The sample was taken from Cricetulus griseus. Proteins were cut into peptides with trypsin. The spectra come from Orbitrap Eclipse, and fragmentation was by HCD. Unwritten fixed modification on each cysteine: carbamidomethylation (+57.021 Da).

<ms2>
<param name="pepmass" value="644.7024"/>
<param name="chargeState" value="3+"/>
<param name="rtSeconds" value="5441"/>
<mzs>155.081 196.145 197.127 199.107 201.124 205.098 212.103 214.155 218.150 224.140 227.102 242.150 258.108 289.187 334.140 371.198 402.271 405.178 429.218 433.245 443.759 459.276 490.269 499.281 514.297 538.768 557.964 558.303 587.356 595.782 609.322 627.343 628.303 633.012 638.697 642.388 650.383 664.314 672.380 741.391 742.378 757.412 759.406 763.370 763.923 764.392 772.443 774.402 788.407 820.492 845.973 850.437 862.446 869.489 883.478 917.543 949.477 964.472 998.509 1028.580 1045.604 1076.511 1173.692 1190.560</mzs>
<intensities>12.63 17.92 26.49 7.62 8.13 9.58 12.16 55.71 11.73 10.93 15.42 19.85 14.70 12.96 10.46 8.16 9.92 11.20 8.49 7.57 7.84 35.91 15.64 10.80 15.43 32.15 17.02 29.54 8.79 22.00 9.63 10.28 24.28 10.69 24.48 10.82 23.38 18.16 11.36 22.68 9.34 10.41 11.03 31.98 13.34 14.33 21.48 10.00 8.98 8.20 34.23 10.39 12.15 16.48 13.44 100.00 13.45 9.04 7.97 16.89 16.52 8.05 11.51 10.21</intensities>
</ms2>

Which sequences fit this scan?
QIFGEAIKQPGITFIAAK
Confidence: 0.99

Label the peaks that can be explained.
155.081 -> internal PG | 201.124 -> y2-NH3 | 205.098 -> internal FG | 214.155 -> a2 | 218.150 -> y2 | 224.140 -> b2-H2O | 242.150 -> b2 | 258.108 -> internal GEA | 289.187 -> y3 | 334.140 -> internal FGE | 402.271 -> y4 | 405.178 -> internal FGEA | 429.218 -> b4-NH3 | 433.245 -> internal TFIA | 459.276 -> y9++ | 499.281 -> b9-H2O++ | 514.297 -> y10-H2O++ | 587.356 -> y11++ | 628.303 -> b6-H2O | 638.697 -> p-H2O+++ | 650.383 -> y6 | 741.391 -> b7-H2O | 742.378 -> b7-NH3 | 757.412 -> b14-NH3++ | 759.406 -> b7 | 763.923 -> y15-NH3++ | 772.443 -> y15++ | 820.492 -> y8 | 845.973 -> y16++ | 869.489 -> b8-H2O | 917.543 -> y9 | 1028.580 -> y10-NH3 | 1045.604 -> y10 | 1173.692 -> y11
Another precursor seems to contribute: AFRVPTPNVSVVDLTCR (3+), giving 672.380 -> b6 | 862.446 -> y7 | 883.478 -> b8 | 949.477 -> y8